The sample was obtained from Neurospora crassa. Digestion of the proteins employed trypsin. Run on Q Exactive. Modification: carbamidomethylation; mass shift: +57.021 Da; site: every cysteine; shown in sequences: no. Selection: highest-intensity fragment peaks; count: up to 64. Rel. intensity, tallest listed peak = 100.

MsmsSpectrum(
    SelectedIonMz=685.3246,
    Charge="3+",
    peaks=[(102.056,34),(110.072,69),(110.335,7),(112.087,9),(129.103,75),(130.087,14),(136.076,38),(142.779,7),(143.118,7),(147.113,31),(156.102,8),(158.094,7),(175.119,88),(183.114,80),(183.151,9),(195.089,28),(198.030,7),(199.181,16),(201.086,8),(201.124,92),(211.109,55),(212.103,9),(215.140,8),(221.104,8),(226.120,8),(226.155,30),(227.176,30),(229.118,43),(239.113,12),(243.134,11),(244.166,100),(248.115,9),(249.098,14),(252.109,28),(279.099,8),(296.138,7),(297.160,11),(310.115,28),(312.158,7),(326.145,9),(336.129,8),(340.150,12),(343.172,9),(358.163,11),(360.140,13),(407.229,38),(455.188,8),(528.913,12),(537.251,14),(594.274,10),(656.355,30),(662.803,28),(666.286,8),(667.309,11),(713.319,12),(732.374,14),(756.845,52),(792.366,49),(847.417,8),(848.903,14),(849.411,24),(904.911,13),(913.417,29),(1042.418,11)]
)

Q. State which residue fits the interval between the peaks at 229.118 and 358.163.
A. Gap: 129.045 | Match: glutamate (E) | Residue mass: 129.043

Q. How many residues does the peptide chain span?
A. The peptide is 18 residues long.

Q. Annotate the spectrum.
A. y1 +R at 175.119; y6 at 732.374; y9++ +PED at 537.251; y10++ +N at 594.274; y11++ +H at 662.803; y12++ +T at 713.319; y13++ +S at 756.845; y14++ +A at 792.366; y15++ +L at 848.903; y16++ +E at 913.417; b2 +EV at 229.118; b3 +E at 358.163; y1-NH3 at 158.094; y16-NH3++ at 904.911; b2-H2O at 211.109; b3-H2O at 340.150; b8-H2O at 849.411; a1 at 102.056; a2 at 201.124; int(NP) at 212.103; int(EL-CO) at 215.140; int(TH-H2O) at 221.104; int(TH) at 239.113; int(EL) at 243.134; int(HN) at 252.109; int(STH) at 326.145; Imm-H at 110.072; Imm-R-NH3 at 112.087

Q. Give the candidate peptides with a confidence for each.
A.
1) EVELASTHNPEDNDATRR | very high

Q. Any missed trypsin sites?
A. No cut occurred after R17, so the count is 1.

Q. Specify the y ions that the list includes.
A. y1, y6, y9, y10, y11, y12, y13, y14, y15 and y16.